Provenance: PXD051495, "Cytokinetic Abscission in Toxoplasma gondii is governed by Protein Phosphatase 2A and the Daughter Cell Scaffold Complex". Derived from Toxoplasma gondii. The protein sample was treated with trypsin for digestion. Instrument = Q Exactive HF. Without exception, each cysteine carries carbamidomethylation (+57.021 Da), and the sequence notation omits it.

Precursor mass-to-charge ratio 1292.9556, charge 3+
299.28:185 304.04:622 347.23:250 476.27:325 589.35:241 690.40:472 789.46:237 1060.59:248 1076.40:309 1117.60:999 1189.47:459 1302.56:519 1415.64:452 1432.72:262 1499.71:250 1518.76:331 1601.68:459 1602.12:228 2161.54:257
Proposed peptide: FMEDDVSHDILLGEIGTIEDESSNLGGDVVTLETVK (confidence 0.90)
Chemical formula: C166H266N40O64S; Monoisotopic mass: 3875.8510 Da; Precursor error: -1.6 ppm; Share of listed intensity explained: 75%; Bonds covered: 12 of 35; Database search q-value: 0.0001; From protein: Uncharacterized protein (TGME49_209600, A0A125YSN3); Order taken from the database: F1-D9, G13-E14, I15-L25, G27-V29, T34-K36
Marked peaks:
y3 347.23
y4 476.27
y5 589.35
y6 690.40
y7 789.46
y10 1060.59
b9 1076.40
y11 1117.60
b10 1189.47
b11 1302.56
b12 1415.64
y29-NH3^2+ 1518.76
b14 1601.68